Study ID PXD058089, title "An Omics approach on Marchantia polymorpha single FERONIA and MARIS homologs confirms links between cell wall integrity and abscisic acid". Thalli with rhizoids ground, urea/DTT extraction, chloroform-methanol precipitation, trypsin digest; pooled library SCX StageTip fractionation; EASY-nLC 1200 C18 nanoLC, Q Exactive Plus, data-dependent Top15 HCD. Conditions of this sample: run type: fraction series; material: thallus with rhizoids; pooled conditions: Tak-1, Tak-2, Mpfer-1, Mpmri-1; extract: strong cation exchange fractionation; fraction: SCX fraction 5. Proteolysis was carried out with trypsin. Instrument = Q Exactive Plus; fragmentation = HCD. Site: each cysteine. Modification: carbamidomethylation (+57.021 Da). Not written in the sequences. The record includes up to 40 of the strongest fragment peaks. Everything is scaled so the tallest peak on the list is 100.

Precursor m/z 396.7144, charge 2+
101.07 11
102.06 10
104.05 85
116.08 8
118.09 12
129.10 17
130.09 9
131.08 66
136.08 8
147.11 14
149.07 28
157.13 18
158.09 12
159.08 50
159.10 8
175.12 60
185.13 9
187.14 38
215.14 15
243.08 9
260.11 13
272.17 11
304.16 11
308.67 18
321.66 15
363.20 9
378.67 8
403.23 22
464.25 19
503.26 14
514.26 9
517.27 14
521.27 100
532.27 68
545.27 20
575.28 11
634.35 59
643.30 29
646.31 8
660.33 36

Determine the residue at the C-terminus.
Arginine, written R.

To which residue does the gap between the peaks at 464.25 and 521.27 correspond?
gap=57.02; residue=glycine (G); residue mass=57.02

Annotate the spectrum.
131.08 = a2, 157.13 = int AL-CO, 158.09 = y1-NH3, 159.08 = b2, 175.12 = y1, 185.13 = int AL, 308.67 = y6-H2O²⁺, 363.20 = y3, 464.25 = y4, 503.26 = y5-H2O, 521.27 = y5, 634.35 = y6

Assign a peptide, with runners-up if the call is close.
SALGTSTR (very strong, 99%)

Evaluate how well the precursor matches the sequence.
By calculation the m/z is 396.7141, which means an error of +0.7 ppm.

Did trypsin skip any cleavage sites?
No missed sites.

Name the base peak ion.
The signal at m/z 521.27 is annotated y5: the last 5 residues (GTSTR), charge 1+.